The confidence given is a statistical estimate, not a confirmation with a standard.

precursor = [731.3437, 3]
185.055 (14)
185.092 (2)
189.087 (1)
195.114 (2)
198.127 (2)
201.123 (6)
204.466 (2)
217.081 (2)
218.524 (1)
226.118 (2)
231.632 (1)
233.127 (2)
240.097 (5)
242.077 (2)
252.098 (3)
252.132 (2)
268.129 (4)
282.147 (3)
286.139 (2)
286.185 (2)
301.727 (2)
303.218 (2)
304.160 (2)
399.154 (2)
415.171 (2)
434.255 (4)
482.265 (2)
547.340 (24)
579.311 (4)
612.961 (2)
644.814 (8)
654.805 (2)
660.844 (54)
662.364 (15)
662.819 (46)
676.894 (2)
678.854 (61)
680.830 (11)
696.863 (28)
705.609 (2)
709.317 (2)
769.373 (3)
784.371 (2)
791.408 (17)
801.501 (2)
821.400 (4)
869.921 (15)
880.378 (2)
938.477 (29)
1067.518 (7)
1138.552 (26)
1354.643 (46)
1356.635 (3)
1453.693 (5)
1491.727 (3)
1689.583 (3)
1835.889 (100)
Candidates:
- DSGPPPSTVSEAEFEDIMKR | near certain
Mods: none | Share of listed intensity explained: 57% | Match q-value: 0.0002 | Stretches of unproven order: D1-P4, S7-T8, S10-E11, K19-R20
Assigned peaks:
185.055 (14) [b2-H2O]
185.092 (2) [internal PS]
189.087 (1) [internal ST]
195.114 (2) [internal PP]
198.127 (2) [n/a]
201.123 (6) [internal TV]
204.466 (2) [n/a]
217.081 (2) [internal SE]
218.524 (1) [n/a]
226.118 (2) [n/a]
231.632 (1) [n/a]
233.127 (2) [n/a]
240.097 (5) [n/a]
242.077 (2) [b3-H2O]
252.098 (3) [n/a]
252.132 (2) [n/a]
268.129 (4) [internal PST-H2O]
282.147 (3) [internal PPS]
286.139 (2) [internal PST]
286.185 (2) [y2-NH3]
301.727 (2) [n/a]
303.218 (2) [y2]
304.160 (2) [n/a]
399.154 (2) [n/a]
415.171 (2) [n/a]
434.255 (4) [y3]
482.265 (2) [internal PPSTV]
547.340 (24) [y4]
579.311 (4) [internal PPPSTV]
612.961 (2) [n/a]
644.814 (8) [n/a]
654.805 (2) [n/a]
660.844 (54) [n/a]
662.364 (15) [y5]
662.819 (46) [n/a]
676.894 (2) [n/a]
678.854 (61) [n/a]
680.830 (11) [n/a]
696.863 (28) [n/a]
705.609 (2) [n/a]
709.317 (2) [n/a]
769.373 (3) [y13-NH3++]
784.371 (2) [n/a]
791.408 (17) [y6]
801.501 (2) [n/a]
821.400 (4) [y14++]
869.921 (15) [y15++]
880.378 (2) [n/a]
938.477 (29) [y7]
1067.518 (7) [y8]
1138.552 (26) [y9]
1354.643 (46) [y11]
1356.635 (3) [n/a]
1453.693 (5) [y12]
1491.727 (3) [n/a]
1689.583 (3) [n/a]
1835.889 (100) [y16]

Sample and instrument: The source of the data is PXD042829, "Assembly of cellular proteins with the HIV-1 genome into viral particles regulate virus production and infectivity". Sample source (organism): Homo sapiens. Sample conditions: strain: SupT1; material: Flag immunoprecipitate from cell lysate. Enzymatic digestion was performed using trypsin. Instrument of acquisition: Q Exactive. Processing: isotope clusters collapsed and converted to charge 1; other peaks left as measured.